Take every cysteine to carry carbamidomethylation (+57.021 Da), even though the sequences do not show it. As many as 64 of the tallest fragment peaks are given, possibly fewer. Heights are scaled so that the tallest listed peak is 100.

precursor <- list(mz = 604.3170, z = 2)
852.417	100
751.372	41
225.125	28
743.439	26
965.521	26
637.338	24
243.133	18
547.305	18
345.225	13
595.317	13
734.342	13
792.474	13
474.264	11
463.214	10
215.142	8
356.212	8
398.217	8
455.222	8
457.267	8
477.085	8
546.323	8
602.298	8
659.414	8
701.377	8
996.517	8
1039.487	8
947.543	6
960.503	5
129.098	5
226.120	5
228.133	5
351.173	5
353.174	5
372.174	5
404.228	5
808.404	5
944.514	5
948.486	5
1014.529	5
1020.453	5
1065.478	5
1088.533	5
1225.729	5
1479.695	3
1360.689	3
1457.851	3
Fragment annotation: y3 +GLR 345.225, y4 +E 474.264, y5 +Y 637.338, y6 +N 751.372, y7 +T 852.417, y8 +L 965.521, b2 +(ac)-SL 243.133, b3 +L 356.212, b4 +T 457.267, y6-NH3 734.342, y8-NH3 948.486, b2-H2O 225.125, a2 215.142, p-H2O^2 595.317
Candidate sequences:
- (ac)-SLLTNYEGLR (prob. 99%)
Calculated mass: 1206.6245 Da
Error: -4.1 ppm
Matched intensity: 58%
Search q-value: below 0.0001
Measured neutral mass: 1206.619 Da
Residues the ladder does not order: S1-L2, G8-R10

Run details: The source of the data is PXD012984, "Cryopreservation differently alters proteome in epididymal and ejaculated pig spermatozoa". Sampled organism(s): Sus scrofa domesticus. Experimental condition: material: spermatozoa. Protein cleavage by trypsin. The mass spectrometer used for acquisition was TripleTOF 5600.